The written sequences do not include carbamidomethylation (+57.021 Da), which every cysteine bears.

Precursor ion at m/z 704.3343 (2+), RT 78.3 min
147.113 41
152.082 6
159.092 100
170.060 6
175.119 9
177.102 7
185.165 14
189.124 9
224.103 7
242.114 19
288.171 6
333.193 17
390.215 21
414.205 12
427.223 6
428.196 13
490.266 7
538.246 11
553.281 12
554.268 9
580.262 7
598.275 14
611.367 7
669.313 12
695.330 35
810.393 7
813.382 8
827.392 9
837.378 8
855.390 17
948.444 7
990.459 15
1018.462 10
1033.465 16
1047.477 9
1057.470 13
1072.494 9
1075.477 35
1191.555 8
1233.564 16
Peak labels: 147.113 y1 | 152.082 a1 | 159.092 immonium W | 333.193 y2 | 390.215 y3 | 428.196 b6++ | 538.246 b8++ | 553.281 y4 | 580.262 b4-H2O | 598.275 b4 | 669.313 b5 | 695.330 p-H2O++ | 810.393 y6 | 827.392 a6 | 837.378 b6-H2O | 855.390 b6 | 990.459 a7 | 1018.462 b7 | 1047.477 a8 | 1057.470 b8-H2O | 1072.494 y8 | 1075.477 b8
Peptide: [+42.0106]-HRFDAWYGWK
Assignment confidence: highly likely
Modified residues: acetylation on the N-terminus | Elemental formula: C69H86N18O15 | Theoretical neutral mass: 1406.6520 Da | Mass error: +1.5 ppm | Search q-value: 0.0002 | Source protein: Lysozyme (P48816) | Organism: Bombyx mori | Measured neutral mass: 1406.654 Da | Order taken from the database: H1-R2, F3-D4

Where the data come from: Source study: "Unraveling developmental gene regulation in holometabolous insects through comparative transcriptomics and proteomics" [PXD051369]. The sample was obtained from Bombyx mori. The sample: material: whole animal; time: pupa, day 3 post-pupation; stage: pupa. Proteolytic enzyme: trypsin. Acquisition: HCD on Orbitrap Exploris 480.